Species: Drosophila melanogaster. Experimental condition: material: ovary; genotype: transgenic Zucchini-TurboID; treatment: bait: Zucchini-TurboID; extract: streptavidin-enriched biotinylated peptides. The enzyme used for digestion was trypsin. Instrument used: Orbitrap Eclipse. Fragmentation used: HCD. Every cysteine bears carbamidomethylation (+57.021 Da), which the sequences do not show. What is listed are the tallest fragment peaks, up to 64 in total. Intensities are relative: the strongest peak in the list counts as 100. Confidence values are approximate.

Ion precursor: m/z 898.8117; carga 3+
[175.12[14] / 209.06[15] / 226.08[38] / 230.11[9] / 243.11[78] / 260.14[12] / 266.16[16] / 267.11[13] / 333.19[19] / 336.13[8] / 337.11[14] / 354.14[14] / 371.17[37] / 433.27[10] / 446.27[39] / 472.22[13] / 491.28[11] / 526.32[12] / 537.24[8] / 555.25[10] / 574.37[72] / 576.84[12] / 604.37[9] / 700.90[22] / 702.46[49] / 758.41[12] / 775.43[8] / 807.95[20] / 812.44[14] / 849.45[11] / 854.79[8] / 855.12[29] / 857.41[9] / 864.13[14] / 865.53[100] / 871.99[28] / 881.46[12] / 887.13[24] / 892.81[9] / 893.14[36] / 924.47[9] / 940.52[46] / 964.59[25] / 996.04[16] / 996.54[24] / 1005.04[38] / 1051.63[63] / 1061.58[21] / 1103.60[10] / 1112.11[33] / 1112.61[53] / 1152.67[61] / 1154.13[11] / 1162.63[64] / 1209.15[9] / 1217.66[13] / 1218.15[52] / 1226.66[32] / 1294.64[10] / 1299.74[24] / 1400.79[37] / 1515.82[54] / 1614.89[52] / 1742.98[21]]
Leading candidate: NQQTTIEHKVDTFTSVYKKLTGR
Confidence: 99%
Molecular formula: C118H192N34O38; Mass error: -0.2 ppm; Explained intensity: 87%; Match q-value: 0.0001; From protein: Small ribosomal subunit protein eS7 (RpS7, Q9VA91); Residues: 159-181; Residues whose order the peaks leave open: N1-Q2, T21-G22
Marked peaks:
y1 +R: 175.12
y3 +TG: 333.19
y4 +L: 446.27
y5 +K: 574.37
y6 +K: 702.46
y7 +Y: 865.53
y7^2+: 433.27
y8 +V: 964.59
y9 +S: 1051.63
y9^2+: 526.32
y10 +T: 1152.67
y10^2+: 576.84
y11 +F: 1299.74
y12 +T: 1400.79
y12^2+: 700.90
y13 +D: 1515.82
y13^2+: 758.41
y14 +V: 1614.89
y14^2+: 807.95
y15 +K: 1742.98
y15^2+: 871.99
y16^2+ +H: 940.52
y17^2+ +E: 1005.04
y18^2+ +I: 1061.58
y19^2+ +T: 1112.11
y20^2+ +T: 1162.63
y20^3+: 775.43
y21^2+ +Q: 1226.66
b2 +NQ: 243.11
b3 +Q: 371.17
b4 +T: 472.22
b11: 1294.64
y17-H2O^2+: 996.04
y17-NH3^2+: 996.54
y19-NH3^2+: 1103.60
y21-H2O^2+: 1217.66
y21-NH3^2+: 1218.15
b2-NH3: 226.08
b3-NH3: 354.14
b5-H2O: 555.25
b15-NH3^2+: 857.41
precursor-H2O^3+: 892.81
precursor-NH3^3+: 893.14
internal QT: 230.11
internal HK: 266.16
internal EH: 267.11
y19^2+ M+1: 1112.61